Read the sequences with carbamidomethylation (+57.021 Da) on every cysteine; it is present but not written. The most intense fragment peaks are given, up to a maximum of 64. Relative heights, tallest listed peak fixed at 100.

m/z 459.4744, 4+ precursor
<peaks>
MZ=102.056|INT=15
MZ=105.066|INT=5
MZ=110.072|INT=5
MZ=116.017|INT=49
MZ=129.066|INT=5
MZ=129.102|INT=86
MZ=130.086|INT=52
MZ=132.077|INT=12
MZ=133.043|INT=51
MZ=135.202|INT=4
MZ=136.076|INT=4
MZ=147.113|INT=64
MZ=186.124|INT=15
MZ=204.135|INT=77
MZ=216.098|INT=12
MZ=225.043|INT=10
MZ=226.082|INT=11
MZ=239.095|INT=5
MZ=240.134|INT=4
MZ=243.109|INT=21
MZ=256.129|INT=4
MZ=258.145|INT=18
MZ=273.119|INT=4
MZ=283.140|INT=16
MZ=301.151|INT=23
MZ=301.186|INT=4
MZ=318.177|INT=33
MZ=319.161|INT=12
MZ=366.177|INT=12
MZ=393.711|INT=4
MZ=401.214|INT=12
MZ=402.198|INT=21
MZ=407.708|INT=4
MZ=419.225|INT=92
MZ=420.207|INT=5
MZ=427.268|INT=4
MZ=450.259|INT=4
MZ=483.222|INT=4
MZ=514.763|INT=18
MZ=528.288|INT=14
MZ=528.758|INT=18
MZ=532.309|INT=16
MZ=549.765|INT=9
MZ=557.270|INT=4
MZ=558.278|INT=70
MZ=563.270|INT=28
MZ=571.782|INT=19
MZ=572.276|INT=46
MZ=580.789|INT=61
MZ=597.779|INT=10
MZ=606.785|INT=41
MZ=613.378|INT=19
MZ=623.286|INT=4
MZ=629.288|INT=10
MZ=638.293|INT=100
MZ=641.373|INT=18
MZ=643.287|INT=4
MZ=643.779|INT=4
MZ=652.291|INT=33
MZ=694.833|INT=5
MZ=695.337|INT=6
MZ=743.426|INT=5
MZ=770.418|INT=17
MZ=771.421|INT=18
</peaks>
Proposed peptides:
1. NQVRRCQGGSCITNGK (prob. 99%)
Theoretical neutral mass: 1833.8686 Da
Precursor error: -0.1 ppm
Share of listed intensity explained: 54%
Backbone bonds with an ion: 9 of 15
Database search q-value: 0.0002
From protein: Calcium-activated chloride channel regulator 1 (Clca1, Q9D7Z6)
Protein positions: 195-210
Neutral mass: 1833.868 Da
Residues the ladder does not order: N1-Q2, V3-C6, Q7-G9
Matched peaks: y1-H2O 129.102 | y1-NH3 130.086 | imm. C(cam) 133.043 | y1 147.113 | y2-H2O 186.124 | y2 204.135 | internal-TN 216.098 | b2-NH3 226.082 | b2 243.109 | y5-NH3(2+) 258.145 | internal-TNG 273.119 | y3-NH3 301.151 | y3 318.177 | y4-H2O 401.214 | y4-NH3 402.198 | b6(2+) 407.708 | y4 419.225 | b9(2+) 528.758 | y5 532.309 | b10-H2O(2+) 563.270 | b10(2+) 572.276 | b11-H2O(2+) 643.287 | b11-NH3(2+) 643.779 | b11(2+) 652.291

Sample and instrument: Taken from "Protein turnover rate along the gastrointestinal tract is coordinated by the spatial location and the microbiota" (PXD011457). Sample species: Mus musculus. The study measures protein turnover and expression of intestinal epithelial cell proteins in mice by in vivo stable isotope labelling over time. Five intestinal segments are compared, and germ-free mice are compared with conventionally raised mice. The sample: fraction: SAX fraction pH 11. The digestion used trypsin. Fragmentation technique: HCD.